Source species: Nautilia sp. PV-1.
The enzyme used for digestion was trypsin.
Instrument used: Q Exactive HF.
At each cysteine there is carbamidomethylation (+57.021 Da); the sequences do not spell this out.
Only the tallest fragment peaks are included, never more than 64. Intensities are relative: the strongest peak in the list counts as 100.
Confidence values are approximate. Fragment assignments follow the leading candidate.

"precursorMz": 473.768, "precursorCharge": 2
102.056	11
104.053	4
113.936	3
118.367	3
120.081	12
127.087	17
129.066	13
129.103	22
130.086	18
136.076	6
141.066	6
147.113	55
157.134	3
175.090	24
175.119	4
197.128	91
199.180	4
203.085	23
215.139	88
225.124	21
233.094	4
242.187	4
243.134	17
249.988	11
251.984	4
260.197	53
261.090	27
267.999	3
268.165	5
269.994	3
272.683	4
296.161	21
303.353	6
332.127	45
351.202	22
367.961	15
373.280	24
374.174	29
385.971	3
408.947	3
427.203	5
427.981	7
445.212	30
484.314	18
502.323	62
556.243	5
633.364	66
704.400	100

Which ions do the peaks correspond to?
147.113 y1, 260.197 y2, 373.280 y3, 502.323 y4, 633.364 y5, 704.400 y6, 243.134 b2, 445.212 b4, 129.103 y1-H2O, 130.086 y1-NH3, 242.187 y2-H2O, 484.314 y4-H2O, 225.124 b2-H2O, 296.161 b3-H2O, 427.203 b4-H2O, 556.243 b5-H2O, 102.056 a1, 215.139 a2, 175.090 int AM-CO, 203.085 int AM, 233.094 int ME-CO, 261.090 int ME, 332.127 int AME, 374.174 int MEI, 104.053 immonium M

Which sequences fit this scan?
1. ELAMEILK (almost certain)

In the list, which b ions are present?
b2 and b4.

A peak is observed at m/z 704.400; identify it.
The ion y6 gives the peak at m/z 704.400; it corresponds to the last 6 residues (AMEILK), charge 1+.